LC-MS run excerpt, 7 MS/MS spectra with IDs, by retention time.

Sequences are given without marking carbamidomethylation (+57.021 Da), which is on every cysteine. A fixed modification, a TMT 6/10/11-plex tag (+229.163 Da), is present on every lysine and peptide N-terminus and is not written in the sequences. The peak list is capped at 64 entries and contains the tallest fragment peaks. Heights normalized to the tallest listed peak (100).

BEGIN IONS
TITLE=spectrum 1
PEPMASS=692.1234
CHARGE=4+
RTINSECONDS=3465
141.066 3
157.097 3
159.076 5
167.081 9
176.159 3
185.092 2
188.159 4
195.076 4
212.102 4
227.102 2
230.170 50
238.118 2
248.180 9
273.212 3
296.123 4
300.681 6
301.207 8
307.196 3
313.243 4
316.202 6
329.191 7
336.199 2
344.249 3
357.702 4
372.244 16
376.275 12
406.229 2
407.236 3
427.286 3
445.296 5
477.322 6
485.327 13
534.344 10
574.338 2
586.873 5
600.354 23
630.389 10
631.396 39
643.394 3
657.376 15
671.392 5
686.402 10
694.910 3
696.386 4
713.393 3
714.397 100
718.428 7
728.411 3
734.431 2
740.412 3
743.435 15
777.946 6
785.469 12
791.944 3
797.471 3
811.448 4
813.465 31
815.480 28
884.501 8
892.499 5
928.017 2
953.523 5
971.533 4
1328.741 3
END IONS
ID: AALDGGVASAAS[Phospho]PESKPSPGTK - high
Mass error: +1.0 ppm
Identified fragments: y1+ (376.28), y2+ (477.32), y3+ (534.34), y4+ (631.40), y4++ (316.20), y5+ (718.43), y6+ (815.48), y7++ (586.87), y8++ (630.39), y9++ (694.91), y10++ (743.44), b1+ (301.21), b2+ (372.24), b3+ (485.33), b4+ (600.35), b5+ (657.38), b6+ (714.40), b7+ (813.47), b8+ (884.50), b9+ (971.53), y4-H2O++ (307.20), y6-H2O+ (797.47), y9-NH3++ (686.40), y10-H2O++ (734.43), y11-H3PO4++ (777.95), y14-H3PO4++ (892.50), y15-H3PO4++ (928.02), b6-H2O+ (696.39), b9-H2O+ (953.52), a1+ (273.21), a2+ (344.25), a7+ (785.47), int. AS-H2O (141.07), int. GV (157.10), int. AS (159.08), int. PS-H2O (167.08), int. PS (185.09), int. PE (227.10), int. SK-H2O (427.29), int. SK (445.30), int. ESK (574.34), int. PESK (671.39), whole tag (230.17)

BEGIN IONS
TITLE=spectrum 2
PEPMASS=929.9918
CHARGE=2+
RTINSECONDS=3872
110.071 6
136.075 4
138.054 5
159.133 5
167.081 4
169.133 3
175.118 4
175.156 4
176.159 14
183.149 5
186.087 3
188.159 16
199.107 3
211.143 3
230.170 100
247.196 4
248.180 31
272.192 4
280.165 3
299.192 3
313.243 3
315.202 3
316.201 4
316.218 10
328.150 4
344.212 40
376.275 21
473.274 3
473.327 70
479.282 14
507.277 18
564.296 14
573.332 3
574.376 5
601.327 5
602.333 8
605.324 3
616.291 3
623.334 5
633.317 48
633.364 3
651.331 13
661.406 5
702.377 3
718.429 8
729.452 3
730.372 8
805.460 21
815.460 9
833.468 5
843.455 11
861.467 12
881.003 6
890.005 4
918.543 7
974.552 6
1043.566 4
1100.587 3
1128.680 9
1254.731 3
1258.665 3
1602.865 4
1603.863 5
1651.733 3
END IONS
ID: NYGS[Phospho]PLISGSTPK - high
Mass error: +2.5 ppm
Identified fragments: y1+ (376.28), y2+ (473.33), y3+ (574.38), y4+ (661.41), y5+ (718.43), y6+ (805.46), y7+ (918.54), y9+ (1128.68), b1+ (344.21), b2+ (507.28), b3+ (564.30), y11-H3PO4+ (1254.73), b4-H3PO4+ (633.32), b5-H3PO4+ (730.37), b6-H3PO4+ (843.46), b8-H3PO4+ (1043.57), b9-H3PO4+ (1100.59), a1+ (316.22), a2+ (479.28), p-H3PO4++ (881.00), int. PL-CO (183.15), int. TP (199.11), int. PL (211.14), immonium Y (136.08), whole tag (230.17)

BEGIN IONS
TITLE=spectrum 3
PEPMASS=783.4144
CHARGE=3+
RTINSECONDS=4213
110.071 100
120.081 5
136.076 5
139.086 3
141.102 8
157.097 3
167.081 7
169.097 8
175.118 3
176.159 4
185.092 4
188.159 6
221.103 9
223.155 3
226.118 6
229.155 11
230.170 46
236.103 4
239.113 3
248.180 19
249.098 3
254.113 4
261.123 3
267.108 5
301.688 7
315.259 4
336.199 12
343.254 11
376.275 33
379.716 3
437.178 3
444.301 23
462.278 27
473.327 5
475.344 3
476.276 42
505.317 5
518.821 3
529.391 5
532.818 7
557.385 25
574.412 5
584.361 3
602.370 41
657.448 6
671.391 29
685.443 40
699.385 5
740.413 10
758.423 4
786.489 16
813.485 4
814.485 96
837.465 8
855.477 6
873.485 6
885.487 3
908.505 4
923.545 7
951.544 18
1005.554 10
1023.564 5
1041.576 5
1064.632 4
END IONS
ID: LTIQEHLYPAPSS[Phospho]PEK - fairly high / LTIQEHLY[Phospho]PAPSSPEK - very low
The site of the modification is ambiguous.
Mass error: -0.7 ppm
Identified fragments (best match): y1+ (376.28), y2+ (505.32), y3+ (602.37), y3++ (301.69), b1+ (343.25), b2+ (444.30), b3+ (557.39), b4+ (685.44), b5+ (814.49), b6+ (951.54), b6++ (476.28), b7+ (1064.63), b7++ (532.82), y3-H2O+ (584.36), y4-H3PO4+ (671.39), y4-H3PO4++ (336.20), y5-H3PO4+ (758.42), y5-H3PO4++ (379.72), y6-H3PO4+ (855.48), y8-H3PO4+ (1023.56), a1+ (315.26), a3+ (529.39), a4+ (657.45), a5+ (786.49), a6+ (923.55), int. PA-CO (141.10), int. PS-CO (157.10), int. PS-H2O (167.08), int. PA (169.10), int. PS (185.09), int. EH-CO (239.11), int. EH-H2O (249.10), int. YP (261.12), int. EH (267.11), immonium H (110.07), immonium Y (136.08), whole tag (230.17)

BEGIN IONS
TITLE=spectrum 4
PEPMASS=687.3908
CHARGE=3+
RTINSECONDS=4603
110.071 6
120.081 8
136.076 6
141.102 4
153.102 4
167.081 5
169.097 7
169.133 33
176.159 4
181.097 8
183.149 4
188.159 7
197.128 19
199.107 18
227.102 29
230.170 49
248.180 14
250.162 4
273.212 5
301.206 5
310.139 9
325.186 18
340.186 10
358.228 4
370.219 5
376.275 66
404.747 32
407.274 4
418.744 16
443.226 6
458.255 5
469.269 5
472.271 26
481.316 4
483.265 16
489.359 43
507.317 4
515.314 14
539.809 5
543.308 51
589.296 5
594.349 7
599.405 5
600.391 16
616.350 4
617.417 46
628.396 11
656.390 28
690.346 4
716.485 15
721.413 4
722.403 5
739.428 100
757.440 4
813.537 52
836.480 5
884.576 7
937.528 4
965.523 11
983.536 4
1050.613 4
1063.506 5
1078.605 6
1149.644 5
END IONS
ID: AGNALT[Phospho]PELAPVQIK - high
Mass error: +1.0 ppm
Identified fragments: y1+ (376.28), y2+ (489.36), y3+ (617.42), y4+ (716.49), y5+ (813.54), y5++ (407.27), y6+ (884.58), b1+ (301.21), b2+ (358.23), b3+ (472.27), b4+ (543.31), b5+ (656.39), b8+ (1063.51), y3-H2O+ (599.41), y3-NH3+ (600.39), b6-H3PO4+ (739.43), b7-H3PO4+ (836.48), b8-H3PO4+ (965.52), b9-H3PO4+ (1078.61), b10-H3PO4+ (1149.64), a1+ (273.21), a4+ (515.31), a5+ (628.40), int. AP-CO (141.10), int. AP (169.10), int. PV-CO (169.13), int. PV (197.13), int. PE-CO (199.11), int. PE (227.10), int. PVQ (325.19), int. PEL (340.19), whole tag (230.17)

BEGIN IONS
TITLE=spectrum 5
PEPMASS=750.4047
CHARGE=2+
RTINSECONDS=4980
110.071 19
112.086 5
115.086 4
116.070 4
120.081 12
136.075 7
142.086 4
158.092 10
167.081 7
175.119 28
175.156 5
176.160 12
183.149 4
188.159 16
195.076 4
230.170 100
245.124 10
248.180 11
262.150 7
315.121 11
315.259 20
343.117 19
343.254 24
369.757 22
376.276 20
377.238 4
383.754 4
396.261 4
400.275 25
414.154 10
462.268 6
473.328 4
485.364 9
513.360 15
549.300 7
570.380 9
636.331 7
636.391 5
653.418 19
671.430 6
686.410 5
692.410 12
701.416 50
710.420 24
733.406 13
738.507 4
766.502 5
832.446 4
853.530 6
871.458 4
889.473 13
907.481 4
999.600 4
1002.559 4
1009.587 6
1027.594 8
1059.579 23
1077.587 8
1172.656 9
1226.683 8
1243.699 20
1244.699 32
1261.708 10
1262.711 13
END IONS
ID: LGLGT[Phospho]LSSSLSR - fairly high / LGLGTLS[Phospho]SSLSR - very low
The site of the modification is ambiguous.
Mass error: -0.7 ppm
Identified fragments (best match): y1+ (175.12), y2+ (262.15), y4+ (462.27), y5+ (549.30), y6+ (636.33), b1+ (343.25), b2+ (400.28), b3+ (513.36), b4+ (570.38), y1-NH3+ (158.09), y2-NH3+ (245.12), y8-H3PO4+ (832.45), y9-H3PO4+ (889.47), y10-H3PO4+ (1002.56), y11-H3PO4+ (1059.58), b5-H3PO4+ (653.42), b6-H3PO4+ (766.50), b7-H3PO4+ (853.53), b9-H3PO4+ (1027.59), a1+ (315.26), a3+ (485.36), p-H3PO4++ (701.42), immonium R-NH3 (112.09), whole tag (230.17)

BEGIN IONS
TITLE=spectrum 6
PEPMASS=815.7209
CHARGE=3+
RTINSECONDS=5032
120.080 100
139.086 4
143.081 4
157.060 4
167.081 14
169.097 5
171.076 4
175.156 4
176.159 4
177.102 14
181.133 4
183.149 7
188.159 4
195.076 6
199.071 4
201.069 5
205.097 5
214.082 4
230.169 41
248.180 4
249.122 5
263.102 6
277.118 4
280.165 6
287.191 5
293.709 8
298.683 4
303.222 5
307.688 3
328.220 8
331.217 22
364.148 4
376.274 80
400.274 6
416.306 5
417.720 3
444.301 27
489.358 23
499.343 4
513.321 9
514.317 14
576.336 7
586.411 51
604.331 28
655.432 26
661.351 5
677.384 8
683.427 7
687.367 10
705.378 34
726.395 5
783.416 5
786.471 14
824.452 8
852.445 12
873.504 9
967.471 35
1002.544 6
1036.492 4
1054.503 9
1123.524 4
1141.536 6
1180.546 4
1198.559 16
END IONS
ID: TICTFDSSGFESMS[Phospho]PIK - high
Mass error: -0.1 ppm
Identified fragments: y1+ (376.27), y2+ (489.36), y3+ (586.41), y3++ (293.71), b1+ (331.22), b2+ (444.30), b3+ (604.33), b4+ (705.38), b5+ (852.45), b6+ (967.47), b7+ (1054.50), b8+ (1141.54), b9+ (1198.56), y4-H3PO4+ (655.43), y4-H3PO4++ (328.22), y5-H3PO4+ (786.47), y6-H3PO4+ (873.50), y7-H3PO4+ (1002.54), b4-H2O+ (687.37), b7-H2O+ (1036.49), b8-H2O+ (1123.52), b9-H2O+ (1180.55), a1+ (303.22), a2+ (416.31), a3+ (576.34), a4+ (677.38), a5+ (824.45), int. GF-CO (177.10), int. GF (205.10), int. TF (249.12), int. FD (263.10), int. FE (277.12), int. TFD (364.15), immonium F (120.08), whole tag (230.17)

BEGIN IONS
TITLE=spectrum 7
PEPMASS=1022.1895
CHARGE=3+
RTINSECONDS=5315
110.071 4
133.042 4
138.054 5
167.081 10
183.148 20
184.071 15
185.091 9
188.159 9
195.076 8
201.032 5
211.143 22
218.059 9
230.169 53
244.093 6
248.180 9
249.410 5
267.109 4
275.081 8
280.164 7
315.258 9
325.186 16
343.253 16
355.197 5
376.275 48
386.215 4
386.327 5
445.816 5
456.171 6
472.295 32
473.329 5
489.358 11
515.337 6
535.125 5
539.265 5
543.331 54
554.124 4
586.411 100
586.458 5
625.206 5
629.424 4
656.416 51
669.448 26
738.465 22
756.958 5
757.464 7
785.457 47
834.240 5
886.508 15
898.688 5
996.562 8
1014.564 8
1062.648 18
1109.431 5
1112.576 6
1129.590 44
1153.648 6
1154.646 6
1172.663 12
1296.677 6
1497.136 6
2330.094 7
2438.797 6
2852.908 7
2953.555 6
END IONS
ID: LEAIETQDPSLGCGLPLNCT[Phospho]PIK - high
Mass error: +1.3 ppm
Identified fragments: y1+ (376.28), y2+ (489.36), y3+ (586.41), b1+ (343.25), b2+ (472.30), b3+ (543.33), b4+ (656.42), b5+ (785.46), b6+ (886.51), b7+ (1014.56), b8+ (1129.59), y4-H3PO4+ (669.45), y8-H3PO4+ (1153.65), b7-H2O+ (996.56), a1+ (315.26), a3+ (515.34), a5+ (757.46), int. PS-H2O (167.08), int. LP-CO (183.15), int. PS (185.09), int. LP (211.14), int. GC (218.06), int. QD (244.09), int. NC (275.08), int. PLN (325.19), int. PSLG (355.20), immonium C(cam) (133.04), whole tag (230.17), y8-H3PO4+ isotope (1154.65)

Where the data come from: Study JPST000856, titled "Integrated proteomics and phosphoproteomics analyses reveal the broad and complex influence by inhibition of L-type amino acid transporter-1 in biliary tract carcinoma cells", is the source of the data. The sample analysed here came from Homo sapiens. Four biliary tract cancer cell lines were treated with the LAT1-specific inhibitor JPH203 to examine changes in protein expression and phosphorylation signalling. Treated and control samples of each cell line were labelled with tandem mass tags and analysed as whole proteome and as IMAC-enriched phosphoproteome, each labelled set split into several fractions. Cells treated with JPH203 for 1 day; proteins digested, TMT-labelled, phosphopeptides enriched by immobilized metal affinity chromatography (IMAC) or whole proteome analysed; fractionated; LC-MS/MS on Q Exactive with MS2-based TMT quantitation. The sample: strain: KKU-213; material: biliary tract cancer cells; extract: IMAC phosphopeptide enrichment. Cleavage enzyme: trypsin. The mass spectrometer used for acquisition was Q Exactive.